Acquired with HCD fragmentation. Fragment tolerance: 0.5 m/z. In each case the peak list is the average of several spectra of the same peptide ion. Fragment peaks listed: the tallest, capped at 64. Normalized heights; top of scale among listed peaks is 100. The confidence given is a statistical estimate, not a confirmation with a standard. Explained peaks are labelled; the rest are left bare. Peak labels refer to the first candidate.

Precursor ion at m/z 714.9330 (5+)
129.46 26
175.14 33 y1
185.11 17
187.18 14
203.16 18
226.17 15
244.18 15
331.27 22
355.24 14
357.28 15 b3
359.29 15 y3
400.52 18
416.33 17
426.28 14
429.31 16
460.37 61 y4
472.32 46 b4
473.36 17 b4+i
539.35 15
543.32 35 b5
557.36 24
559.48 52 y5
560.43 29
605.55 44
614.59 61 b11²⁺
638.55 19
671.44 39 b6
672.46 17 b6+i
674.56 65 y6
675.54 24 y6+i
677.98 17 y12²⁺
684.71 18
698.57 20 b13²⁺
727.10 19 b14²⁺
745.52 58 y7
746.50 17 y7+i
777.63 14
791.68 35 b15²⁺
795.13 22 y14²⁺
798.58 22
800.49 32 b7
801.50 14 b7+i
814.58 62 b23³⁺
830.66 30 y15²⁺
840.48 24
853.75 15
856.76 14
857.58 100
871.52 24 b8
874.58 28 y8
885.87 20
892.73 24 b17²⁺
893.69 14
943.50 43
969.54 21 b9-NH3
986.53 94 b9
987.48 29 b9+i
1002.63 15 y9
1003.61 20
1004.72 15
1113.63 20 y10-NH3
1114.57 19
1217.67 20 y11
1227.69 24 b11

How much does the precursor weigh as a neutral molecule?
The expression (m/z − 1.00728) × 5 evaluates to 3569.629 Da.

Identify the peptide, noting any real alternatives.
- RAEDAQEADKLPAGESDQASM[Oxidation]HSQQEADVTALR, secure